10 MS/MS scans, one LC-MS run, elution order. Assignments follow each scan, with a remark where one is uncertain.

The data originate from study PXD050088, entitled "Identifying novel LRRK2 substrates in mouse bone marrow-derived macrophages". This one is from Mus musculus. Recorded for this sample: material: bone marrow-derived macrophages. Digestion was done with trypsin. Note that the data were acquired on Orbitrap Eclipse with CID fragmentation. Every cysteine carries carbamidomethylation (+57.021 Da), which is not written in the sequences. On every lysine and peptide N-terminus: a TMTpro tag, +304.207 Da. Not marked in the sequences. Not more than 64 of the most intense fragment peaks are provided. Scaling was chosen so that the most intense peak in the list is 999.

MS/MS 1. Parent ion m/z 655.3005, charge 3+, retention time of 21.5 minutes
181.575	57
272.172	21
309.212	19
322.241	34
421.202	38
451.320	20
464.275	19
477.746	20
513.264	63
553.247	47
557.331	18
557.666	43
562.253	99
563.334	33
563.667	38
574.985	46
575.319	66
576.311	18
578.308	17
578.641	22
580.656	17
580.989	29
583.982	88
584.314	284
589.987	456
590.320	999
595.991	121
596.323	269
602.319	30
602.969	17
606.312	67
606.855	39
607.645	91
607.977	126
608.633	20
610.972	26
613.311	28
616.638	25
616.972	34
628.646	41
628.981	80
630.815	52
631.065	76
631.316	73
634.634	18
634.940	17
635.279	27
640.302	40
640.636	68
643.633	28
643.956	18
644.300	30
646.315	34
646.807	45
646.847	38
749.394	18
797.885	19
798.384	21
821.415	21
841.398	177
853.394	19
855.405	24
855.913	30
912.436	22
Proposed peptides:
#1 RRS[Phospho]S[Phospho]TAPPTCNPR, 50%
#2 RRS[Phospho]ST[Phospho]APPTCNPR, 20%
#3 RRSS[Phospho]T[Phospho]APPTCNPR, 20%
The fragments leave the site open.
Ion assignments, taking the likeliest candidate:
181.575	57	unknown
272.172	21	y2
309.212	19	b2++
322.241	34	unknown
421.202	38	y7++
451.320	20	unknown
464.275	19	unknown
477.746	20	b5-H3PO4++
513.264	63	b6-H3PO4++
553.247	47	b6-H2O++
557.331	18	unknown
557.666	43	unknown
562.253	99	b6++
563.334	33	unknown
563.667	38	unknown
574.985	46	unknown
575.319	66	unknown
576.311	18	unknown
578.308	17	unknown
578.641	22	unknown
580.656	17	unknown
580.989	29	unknown
583.982	88	unknown
584.314	284	unknown
589.987	456	unknown
590.320	999	unknown
595.991	121	unknown
596.323	269	unknown
602.319	30	unknown
602.969	17	unknown
606.312	67	unknown
606.855	39	unknown
607.645	91	unknown
607.977	126	unknown
608.633	20	unknown
610.972	26	unknown
613.311	28	unknown
616.638	25	unknown
616.972	34	unknown
628.646	41	unknown
628.981	80	unknown
630.815	52	unknown
631.065	76	unknown
631.316	73	unknown
634.634	18	unknown
634.940	17	unknown
635.279	27	unknown
640.302	40	unknown
640.636	68	unknown
643.633	28	unknown
643.956	18	unknown
644.300	30	unknown
646.315	34	unknown
646.807	45	unknown
646.847	38	unknown
749.394	18	unknown
797.885	19	b11-H3PO4++
798.384	21	b11-H3PO4++ isotope
821.415	21	unknown
841.398	177	y7
853.394	19	unknown
855.405	24	unknown
855.913	30	unknown
912.436	22	y8

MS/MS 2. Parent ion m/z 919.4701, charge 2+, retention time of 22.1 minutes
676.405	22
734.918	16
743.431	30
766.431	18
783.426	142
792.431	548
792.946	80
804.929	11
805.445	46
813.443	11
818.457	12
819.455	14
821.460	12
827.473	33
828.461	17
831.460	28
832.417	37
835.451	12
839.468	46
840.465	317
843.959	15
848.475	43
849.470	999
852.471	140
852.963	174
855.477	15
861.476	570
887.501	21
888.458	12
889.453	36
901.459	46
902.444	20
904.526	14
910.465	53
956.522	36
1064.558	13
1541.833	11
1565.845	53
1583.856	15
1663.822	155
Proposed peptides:
#1 GTGRPNS[Phospho]PQRLDR, 90%
Precursor mass error: -1.3 ppm; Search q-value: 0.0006
Ion assignments:
676.405	22	b4
734.918	16	unknown
743.431	30	unknown
766.431	18	y6-H2O
783.426	142	b12-H3PO4++
792.431	548	unknown
792.946	80	unknown
804.929	11	unknown
805.445	46	unknown
813.443	11	unknown
818.457	12	unknown
819.455	14	unknown
821.460	12	unknown
827.473	33	unknown
828.461	17	unknown
831.460	28	unknown
832.417	37	b12++
835.451	12	unknown
839.468	46	unknown
840.465	317	unknown
843.959	15	unknown
848.475	43	unknown
849.470	999	unknown
852.471	140	unknown
852.963	174	unknown
855.477	15	unknown
861.476	570	unknown
887.501	21	b6
888.458	12	unknown
889.453	36	unknown
901.459	46	unknown
902.444	20	unknown
904.526	14	unknown
910.465	53	prec-H2O++
956.522	36	b7-H3PO4
1064.558	13	y9-H3PO4
1541.833	11	unknown
1565.845	53	b12-H3PO4
1583.856	15	unknown
1663.822	155	b12

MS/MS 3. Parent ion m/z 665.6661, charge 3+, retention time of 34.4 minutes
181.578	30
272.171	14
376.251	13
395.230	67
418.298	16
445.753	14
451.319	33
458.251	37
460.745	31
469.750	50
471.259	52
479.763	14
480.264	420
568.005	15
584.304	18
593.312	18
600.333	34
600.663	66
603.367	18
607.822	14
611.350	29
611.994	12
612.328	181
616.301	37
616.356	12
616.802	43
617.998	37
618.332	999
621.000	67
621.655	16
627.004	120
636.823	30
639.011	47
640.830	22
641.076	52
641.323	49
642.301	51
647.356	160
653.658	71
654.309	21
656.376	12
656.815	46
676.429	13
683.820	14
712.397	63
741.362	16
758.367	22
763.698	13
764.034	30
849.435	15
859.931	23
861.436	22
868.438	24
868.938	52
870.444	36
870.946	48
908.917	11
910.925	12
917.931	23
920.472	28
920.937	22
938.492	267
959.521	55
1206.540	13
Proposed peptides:
#1 NVRDTS[Phospho]PETCK, 99%
Precursor mass error: -1.2 ppm; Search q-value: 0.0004
Ion assignments:
181.578	30	unknown
272.171	14	unknown
376.251	13	unknown
395.230	67	b4++
418.298	16	unknown
445.753	14	b5++
451.319	33	y1
458.251	37	unknown
460.745	31	y5-H2O++
469.750	50	y5++
471.259	52	unknown
479.763	14	unknown
480.264	420	b6-H3PO4++
568.005	15	unknown
584.304	18	unknown
593.312	18	b8-H3PO4++
600.333	34	unknown
600.663	66	unknown
603.367	18	unknown
607.822	14	unknown
611.350	29	y2
611.994	12	unknown
612.328	181	unknown
616.301	37	unknown
616.356	12	unknown
616.802	43	unknown
617.998	37	unknown
618.332	999	unknown
621.000	67	unknown
621.655	16	unknown
627.004	120	unknown
636.823	30	unknown
639.011	47	unknown
640.830	22	unknown
641.076	52	unknown
641.323	49	unknown
642.301	51	b8++
647.356	160	unknown
653.658	71	unknown
654.309	21	unknown
656.376	12	unknown
656.815	46	unknown
676.429	13	unknown
683.820	14	b9-H2O++
712.397	63	y3
741.362	16	unknown
758.367	22	unknown
763.698	13	unknown
764.034	30	unknown
849.435	15	unknown
859.931	23	unknown
861.436	22	unknown
868.438	24	unknown
868.938	52	unknown
870.444	36	unknown
870.946	48	unknown
908.917	11	unknown
910.925	12	unknown
917.931	23	unknown
920.472	28	unknown
920.937	22	unknown
938.492	267	y5
959.521	55	b6-H3PO4
1206.540	13	y7

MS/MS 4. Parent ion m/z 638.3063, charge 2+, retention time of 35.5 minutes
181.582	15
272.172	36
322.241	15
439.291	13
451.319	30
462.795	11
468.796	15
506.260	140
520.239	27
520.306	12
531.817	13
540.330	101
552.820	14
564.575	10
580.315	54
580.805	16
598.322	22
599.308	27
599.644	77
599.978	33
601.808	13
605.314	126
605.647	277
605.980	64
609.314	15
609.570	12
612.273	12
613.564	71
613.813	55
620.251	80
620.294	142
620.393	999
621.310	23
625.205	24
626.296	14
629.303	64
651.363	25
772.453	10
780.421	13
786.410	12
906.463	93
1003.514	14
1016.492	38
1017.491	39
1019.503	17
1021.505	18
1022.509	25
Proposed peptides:
#1 GASPYGS[Phospho]PR, 90%
Precursor mass error: -0.0 ppm; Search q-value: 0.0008
Ion assignments:
181.582	15	unknown
272.172	36	y2
322.241	15	unknown
439.291	13	unknown
451.319	30	unknown
462.795	11	unknown
468.796	15	unknown
506.260	140	unknown
520.239	27	unknown
520.306	12	b3
531.817	13	unknown
540.330	101	unknown
552.820	14	unknown
564.575	10	unknown
580.315	54	unknown
580.805	16	unknown
598.322	22	unknown
599.308	27	unknown
599.644	77	unknown
599.978	33	unknown
601.808	13	unknown
605.314	126	unknown
605.647	277	unknown
605.980	64	unknown
609.314	15	unknown
609.570	12	unknown
612.273	12	unknown
613.564	71	unknown
613.813	55	unknown
620.251	80	unknown
620.294	142	unknown
620.393	999	unknown
621.310	23	unknown
625.205	24	unknown
626.296	14	unknown
629.303	64	prec-H2O++
651.363	25	unknown
772.453	10	unknown
780.421	13	b5
786.410	12	unknown
906.463	93	b7-H3PO4
1003.514	14	b8-H3PO4
1016.492	38	unknown
1017.491	39	unknown
1019.503	17	unknown
1021.505	18	unknown
1022.509	25	unknown

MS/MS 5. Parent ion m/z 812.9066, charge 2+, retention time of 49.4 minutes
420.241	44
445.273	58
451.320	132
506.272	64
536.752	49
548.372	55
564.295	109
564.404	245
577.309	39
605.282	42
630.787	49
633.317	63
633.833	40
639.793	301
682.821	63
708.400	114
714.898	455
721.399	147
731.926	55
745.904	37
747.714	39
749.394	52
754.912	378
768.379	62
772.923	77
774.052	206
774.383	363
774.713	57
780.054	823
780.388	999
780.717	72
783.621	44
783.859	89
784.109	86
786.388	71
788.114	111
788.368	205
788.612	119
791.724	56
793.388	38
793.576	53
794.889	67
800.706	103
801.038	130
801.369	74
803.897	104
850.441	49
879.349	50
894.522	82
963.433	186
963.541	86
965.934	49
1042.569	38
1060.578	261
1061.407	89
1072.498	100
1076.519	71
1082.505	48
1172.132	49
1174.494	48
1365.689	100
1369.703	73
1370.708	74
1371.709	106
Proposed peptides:
#1 SGDS[Phospho]SQDLK, 90%
Precursor mass error: -1.0 ppm; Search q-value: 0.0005
Ion assignments:
420.241	44	unknown
445.273	58	unknown
451.320	132	y1
506.272	64	unknown
536.752	49	unknown
548.372	55	unknown
564.295	109	b3
564.404	245	y2
577.309	39	unknown
605.282	42	unknown
630.787	49	unknown
633.317	63	b4-H3PO4
633.833	40	unknown
639.793	301	unknown
682.821	63	unknown
708.400	114	unknown
714.898	455	unknown
721.399	147	unknown
731.926	55	unknown
745.904	37	unknown
747.714	39	unknown
749.394	52	unknown
754.912	378	unknown
768.379	62	unknown
772.923	77	unknown
774.052	206	unknown
774.383	363	unknown
774.713	57	unknown
780.054	823	unknown
780.388	999	unknown
780.717	72	unknown
783.621	44	unknown
783.859	89	unknown
784.109	86	unknown
786.388	71	unknown
788.114	111	unknown
788.368	205	unknown
788.612	119	unknown
791.724	56	unknown
793.388	38	unknown
793.576	53	unknown
794.889	67	unknown
800.706	103	unknown
801.038	130	unknown
801.369	74	unknown
803.897	104	prec-H2O++
850.441	49	unknown
879.349	50	unknown
894.522	82	y5
963.433	186	b7-H3PO4
963.541	86	y6-H3PO4
965.934	49	unknown
1042.569	38	unknown
1060.578	261	unknown
1061.407	89	b7
1072.498	100	unknown
1076.519	71	b8-H3PO4
1082.505	48	unknown
1172.132	49	unknown
1174.494	48	b8
1365.689	100	unknown
1369.703	73	unknown
1370.708	74	unknown
1371.709	106	unknown

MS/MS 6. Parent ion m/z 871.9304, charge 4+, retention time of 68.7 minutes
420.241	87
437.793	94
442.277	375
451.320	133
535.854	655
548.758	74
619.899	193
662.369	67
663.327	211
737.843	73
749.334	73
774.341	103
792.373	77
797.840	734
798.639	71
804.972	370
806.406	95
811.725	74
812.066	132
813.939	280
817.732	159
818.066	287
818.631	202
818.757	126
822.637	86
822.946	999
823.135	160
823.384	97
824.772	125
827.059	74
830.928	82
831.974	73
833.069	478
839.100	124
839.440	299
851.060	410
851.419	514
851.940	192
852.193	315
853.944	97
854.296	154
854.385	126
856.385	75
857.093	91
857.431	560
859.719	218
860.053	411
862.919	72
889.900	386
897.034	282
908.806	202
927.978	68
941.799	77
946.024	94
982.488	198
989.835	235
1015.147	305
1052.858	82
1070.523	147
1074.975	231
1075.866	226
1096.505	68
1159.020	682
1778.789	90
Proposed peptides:
#1 DNEEREQNCDLAPSGEVS[Phospho]PVKPLGR, 90%
Precursor mass error: -0.7 ppm; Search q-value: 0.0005
Ion assignments:
420.241	87	b1
437.793	94	y5++
442.277	375	y4
451.320	133	unknown
535.854	655	y7++
548.758	74	unknown
619.899	193	y9-H3PO4++
662.369	67	unknown
663.327	211	b3
737.843	73	unknown
749.334	73	unknown
774.341	103	unknown
792.373	77	b4
797.840	734	b10++
798.639	71	unknown
804.972	370	y13-H3PO4++
806.406	95	unknown
811.725	74	unknown
812.066	132	unknown
813.939	280	unknown
817.732	159	unknown
818.066	287	unknown
818.631	202	unknown
818.757	126	unknown
822.637	86	unknown
822.946	999	unknown
823.135	160	unknown
823.384	97	unknown
824.772	125	unknown
827.059	74	unknown
830.928	82	unknown
831.974	73	unknown
833.069	478	unknown
839.100	124	unknown
839.440	299	unknown
851.060	410	unknown
851.419	514	unknown
851.940	192	unknown
852.193	315	unknown
853.944	97	unknown
854.296	154	unknown
854.385	126	b11++
856.385	75	unknown
857.093	91	unknown
857.431	560	unknown
859.719	218	unknown
860.053	411	unknown
862.919	72	unknown
889.900	386	b12++
897.034	282	y15-H3PO4++
908.806	202	unknown
927.978	68	unknown
941.799	77	unknown
946.024	94	y15++
982.488	198	unknown
989.835	235	unknown
1015.147	305	b21+++
1052.858	82	unknown
1070.523	147	unknown
1074.975	231	b16++
1075.866	226	unknown
1096.505	68	unknown
1159.020	682	b18-H3PO4++
1778.789	90	b12

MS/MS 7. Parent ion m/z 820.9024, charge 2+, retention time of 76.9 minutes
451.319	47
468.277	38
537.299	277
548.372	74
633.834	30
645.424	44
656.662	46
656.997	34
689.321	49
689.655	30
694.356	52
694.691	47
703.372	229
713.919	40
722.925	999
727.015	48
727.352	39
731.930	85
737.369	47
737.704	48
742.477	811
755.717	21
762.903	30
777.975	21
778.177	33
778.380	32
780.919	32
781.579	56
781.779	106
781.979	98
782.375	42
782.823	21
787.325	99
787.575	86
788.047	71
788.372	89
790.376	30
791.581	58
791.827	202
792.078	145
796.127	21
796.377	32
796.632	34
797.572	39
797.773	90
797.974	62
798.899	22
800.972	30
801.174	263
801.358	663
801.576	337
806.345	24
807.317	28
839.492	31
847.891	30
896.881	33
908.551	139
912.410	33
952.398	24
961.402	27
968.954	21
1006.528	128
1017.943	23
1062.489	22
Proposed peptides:
#1 YS[Phospho]PS[Phospho]PPPK, 99%
Precursor mass error: -0.4 ppm; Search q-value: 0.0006
Ion assignments:
451.319	47	y1
468.277	38	b1
537.299	277	b2-H3PO4
548.372	74	y2
633.834	30	unknown
645.424	44	y3
656.662	46	unknown
656.997	34	unknown
689.321	49	unknown
689.655	30	unknown
694.356	52	unknown
694.691	47	unknown
703.372	229	unknown
713.919	40	unknown
722.925	999	unknown
727.015	48	unknown
727.352	39	unknown
731.930	85	unknown
737.369	47	unknown
737.704	48	unknown
742.477	811	y4
755.717	21	unknown
762.903	30	unknown
777.975	21	unknown
778.177	33	unknown
778.380	32	unknown
780.919	32	unknown
781.579	56	unknown
781.779	106	unknown
781.979	98	unknown
782.375	42	unknown
782.823	21	unknown
787.325	99	unknown
787.575	86	unknown
788.047	71	unknown
788.372	89	unknown
790.376	30	unknown
791.581	58	unknown
791.827	202	unknown
792.078	145	unknown
796.127	21	unknown
796.377	32	unknown
796.632	34	unknown
797.572	39	unknown
797.773	90	unknown
797.974	62	unknown
798.899	22	unknown
800.972	30	unknown
801.174	263	unknown
801.358	663	unknown
801.576	337	unknown
806.345	24	unknown
807.317	28	unknown
839.492	31	unknown
847.891	30	unknown
896.881	33	unknown
908.551	139	y6-H3PO4
912.410	33	unknown
952.398	24	unknown
961.402	27	unknown
968.954	21	unknown
1006.528	128	y6
1017.943	23	unknown
1062.489	22	unknown

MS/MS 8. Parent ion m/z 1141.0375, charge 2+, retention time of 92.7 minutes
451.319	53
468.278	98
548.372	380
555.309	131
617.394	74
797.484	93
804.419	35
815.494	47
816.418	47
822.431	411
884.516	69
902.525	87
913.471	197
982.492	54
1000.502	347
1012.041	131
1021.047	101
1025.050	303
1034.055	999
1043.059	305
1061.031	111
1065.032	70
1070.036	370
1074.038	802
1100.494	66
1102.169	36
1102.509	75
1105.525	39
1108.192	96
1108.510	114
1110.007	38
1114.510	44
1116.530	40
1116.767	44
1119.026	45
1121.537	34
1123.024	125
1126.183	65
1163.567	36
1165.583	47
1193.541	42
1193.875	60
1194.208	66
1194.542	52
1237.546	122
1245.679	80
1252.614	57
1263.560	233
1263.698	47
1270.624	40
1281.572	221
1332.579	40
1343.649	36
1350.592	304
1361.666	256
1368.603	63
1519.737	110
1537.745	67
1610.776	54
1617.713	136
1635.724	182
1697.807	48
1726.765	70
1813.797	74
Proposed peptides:
#1 YSPTS[Phospho]PTYSPTS[Phospho]PK, 95%
Precursor mass error: -0.4 ppm; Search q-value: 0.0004
Ion assignments:
451.319	53	y1
468.278	98	b1
548.372	380	y2
555.309	131	b2
617.394	74	y3-H3PO4
797.484	93	unknown
804.419	35	unknown
815.494	47	y5-H3PO4
816.418	47	y4
822.431	411	b5-H3PO4
884.516	69	unknown
902.525	87	y6-H3PO4
913.471	197	y5
982.492	54	y6-H2O
1000.502	347	y6
1012.041	131	unknown
1021.047	101	unknown
1025.050	303	unknown
1034.055	999	unknown
1043.059	305	unknown
1061.031	111	unknown
1065.032	70	unknown
1070.036	370	unknown
1074.038	802	unknown
1100.494	66	b7-H2O
1102.169	36	unknown
1102.509	75	unknown
1105.525	39	unknown
1108.192	96	unknown
1108.510	114	unknown
1110.007	38	unknown
1114.510	44	unknown
1116.530	40	unknown
1116.767	44	unknown
1119.026	45	unknown
1121.537	34	unknown
1123.024	125	unknown
1126.183	65	unknown
1163.567	36	y7
1165.583	47	unknown
1193.541	42	unknown
1193.875	60	unknown
1194.208	66	unknown
1194.542	52	unknown
1237.546	122	unknown
1245.679	80	unknown
1252.614	57	unknown
1263.560	233	b8-H2O
1263.698	47	y9-H3PO4
1270.624	40	b9-H3PO4
1281.572	221	b8
1332.579	40	unknown
1343.649	36	y9-H2O
1350.592	304	b9-H2O
1361.666	256	y9
1368.603	63	b9
1519.737	110	unknown
1537.745	67	unknown
1610.776	54	unknown
1617.713	136	unknown
1635.724	182	b12-H3PO4
1697.807	48	unknown
1726.765	70	y12
1813.797	74	y13

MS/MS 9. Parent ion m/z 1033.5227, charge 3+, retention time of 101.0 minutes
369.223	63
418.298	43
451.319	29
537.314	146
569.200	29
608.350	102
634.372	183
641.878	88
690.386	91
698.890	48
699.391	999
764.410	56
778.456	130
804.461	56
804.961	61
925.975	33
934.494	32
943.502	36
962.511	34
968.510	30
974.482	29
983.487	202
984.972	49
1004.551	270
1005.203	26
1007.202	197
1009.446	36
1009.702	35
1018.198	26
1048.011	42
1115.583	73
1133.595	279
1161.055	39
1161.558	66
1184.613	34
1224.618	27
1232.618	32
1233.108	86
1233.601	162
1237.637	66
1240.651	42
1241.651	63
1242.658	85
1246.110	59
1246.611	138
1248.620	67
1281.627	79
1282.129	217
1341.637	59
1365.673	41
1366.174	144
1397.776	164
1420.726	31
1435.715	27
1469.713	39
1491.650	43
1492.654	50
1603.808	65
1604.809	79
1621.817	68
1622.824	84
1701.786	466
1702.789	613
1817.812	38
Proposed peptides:
#1 LTDSKEDPIY[Phospho]DEPEGLAPAPPR, 99%
Precursor mass error: -1.4 ppm; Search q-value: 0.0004
Ion assignments:
369.223	63	y3
418.298	43	b1
451.319	29	unknown
537.314	146	y5
569.200	29	int. DPIY[Phospho]
608.350	102	y6
634.372	183	b3
641.878	88	b6++
690.386	91	b7-H2O++
698.890	48	unknown
699.391	999	b7++
764.410	56	int. DSKE
778.456	130	y8
804.461	56	b9++
804.961	61	b9++ isotope
925.975	33	b10++
934.494	32	unknown
943.502	36	unknown
962.511	34	unknown
968.510	30	unknown
974.482	29	b11-H2O++
983.487	202	b11++
984.972	49	unknown
1004.551	270	y10
1005.203	26	unknown
1007.202	197	unknown
1009.446	36	unknown
1009.702	35	unknown
1018.198	26	unknown
1048.011	42	b12++
1115.583	73	y11-H2O
1133.595	279	y11
1161.055	39	b14++
1161.558	66	b14++ isotope
1184.613	34	unknown
1224.618	27	unknown
1232.618	32	unknown
1233.108	86	y19++
1233.601	162	y19++ isotope
1237.637	66	unknown
1240.651	42	unknown
1241.651	63	unknown
1242.658	85	unknown
1246.110	59	b16++
1246.611	138	b16++ isotope
1248.620	67	y12
1281.627	79	b17++
1282.129	217	b17++ isotope
1341.637	59	unknown
1365.673	41	b19++
1366.174	144	unknown
1397.776	164	b7
1420.726	31	unknown
1435.715	27	unknown
1469.713	39	unknown
1491.650	43	y13
1492.654	50	y13 isotope
1603.808	65	unknown
1604.809	79	unknown
1621.817	68	unknown
1622.824	84	unknown
1701.786	466	y15
1702.789	613	y15 isotope
1817.812	38	unknown

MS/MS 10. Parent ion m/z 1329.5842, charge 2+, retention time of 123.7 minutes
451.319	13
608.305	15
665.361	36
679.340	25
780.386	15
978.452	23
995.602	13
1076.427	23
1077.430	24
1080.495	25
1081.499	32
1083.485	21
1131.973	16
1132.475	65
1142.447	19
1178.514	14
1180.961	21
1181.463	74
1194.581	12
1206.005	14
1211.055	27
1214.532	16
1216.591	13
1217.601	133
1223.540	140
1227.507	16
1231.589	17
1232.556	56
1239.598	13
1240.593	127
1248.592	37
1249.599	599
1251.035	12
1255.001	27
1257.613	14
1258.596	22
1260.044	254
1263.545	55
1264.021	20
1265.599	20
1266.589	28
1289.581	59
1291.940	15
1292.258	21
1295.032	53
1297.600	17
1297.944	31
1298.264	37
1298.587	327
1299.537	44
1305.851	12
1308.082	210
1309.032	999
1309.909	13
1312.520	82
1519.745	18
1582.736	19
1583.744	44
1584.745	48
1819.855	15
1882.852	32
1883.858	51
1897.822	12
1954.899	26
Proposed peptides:
#1 SM[Oxidation]S[Phospho]APSDLEM[Oxidation]IGNEDLEFTR, 40%
#2 S[Phospho]M[Oxidation]SAPSDLEM[Oxidation]IGNEDLEFTR, 25%
#3 SM[Oxidation]SAPS[Phospho]DLEM[Oxidation]IGNEDLEFTR, 20%
The fragments leave the site open.
Ion assignments, taking the likeliest candidate:
451.319	13	unknown
608.305	15	b3-H3PO4
665.361	36	y5
679.340	25	b4-H3PO4
780.386	15	y6
978.452	23	b7-H3PO4
995.602	13	unknown
1076.427	23	b7
1077.430	24	b7 isotope
1080.495	25	y9
1081.499	32	y9 isotope
1083.485	21	unknown
1131.973	16	unknown
1132.475	65	unknown
1142.447	19	unknown
1178.514	14	unknown
1180.961	21	unknown
1181.463	74	unknown
1194.581	12	unknown
1206.005	14	unknown
1211.055	27	unknown
1214.532	16	unknown
1216.591	13	unknown
1217.601	133	unknown
1223.540	140	unknown
1227.507	16	unknown
1231.589	17	unknown
1232.556	56	unknown
1239.598	13	unknown
1240.593	127	unknown
1248.592	37	unknown
1249.599	599	unknown
1251.035	12	unknown
1255.001	27	unknown
1257.613	14	unknown
1258.596	22	unknown
1260.044	254	unknown
1263.545	55	unknown
1264.021	20	unknown
1265.599	20	unknown
1266.589	28	unknown
1289.581	59	unknown
1291.940	15	unknown
1292.258	21	unknown
1295.032	53	unknown
1297.600	17	unknown
1297.944	31	unknown
1298.264	37	unknown
1298.587	327	unknown
1299.537	44	unknown
1305.851	12	unknown
1308.082	210	unknown
1309.032	999	unknown
1309.909	13	unknown
1312.520	82	unknown
1519.745	18	unknown
1582.736	19	y13
1583.744	44	unknown
1584.745	48	unknown
1819.855	15	unknown
1882.852	32	unknown
1883.858	51	unknown
1897.822	12	unknown
1954.899	26	unknown